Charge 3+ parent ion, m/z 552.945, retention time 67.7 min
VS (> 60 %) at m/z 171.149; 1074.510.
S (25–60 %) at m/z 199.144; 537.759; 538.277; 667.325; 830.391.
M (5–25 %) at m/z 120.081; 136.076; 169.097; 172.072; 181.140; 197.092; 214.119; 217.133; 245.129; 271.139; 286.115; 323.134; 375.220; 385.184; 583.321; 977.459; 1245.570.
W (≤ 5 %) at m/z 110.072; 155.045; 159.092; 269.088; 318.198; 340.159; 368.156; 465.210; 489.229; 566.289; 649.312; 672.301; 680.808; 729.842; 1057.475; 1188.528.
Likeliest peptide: VVVNGNPFYEYGHR[Label:13C(6)]
Confidence in the match: 0.99
Close rivals: none
Mods: a heavy SILAC label on R14 | Calculated monoisotopic mass: 1655.8152 Da | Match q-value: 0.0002 | Source protein: Galectin-4 (LGALS4, P56470) | Residues: 114-127
Peak labels: a2 = 171.15; y8 = 1074.51; y6 = 830.39; b2 = 199.14; y8++ = 537.76; y4 = 538.28; y5 = 667.33; Imm-F = 120.08; Imm-Y = 136.08; y1 = 181.14; VN internal = 214.12; y3 = 375.22; y7 = 977.46; PF-CO internal = 217.13; y10 = 1245.57; NGN internal = 286.12; NG internal = 172.07; VNGN internal = 385.18; PF internal = 245.13; VNG internal = 271.14; b6 = 583.32; Imm-H = 110.07; y2 = 318.20; y5-H2O = 649.31; y12++ = 729.84; b6-NH3 = 566.29; y7++ = 489.23; y8-NH3 = 1057.48

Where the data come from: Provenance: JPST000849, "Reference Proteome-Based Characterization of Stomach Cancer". Material from Homo sapiens was analysed. Sample conditions: strain: SNU-1; material: cells; health: stomach cancer; fraction: fraction 7. Enzymatic digestion was performed using trypsin. Instrument used: Q Exactive. Fragmentation used: HCD.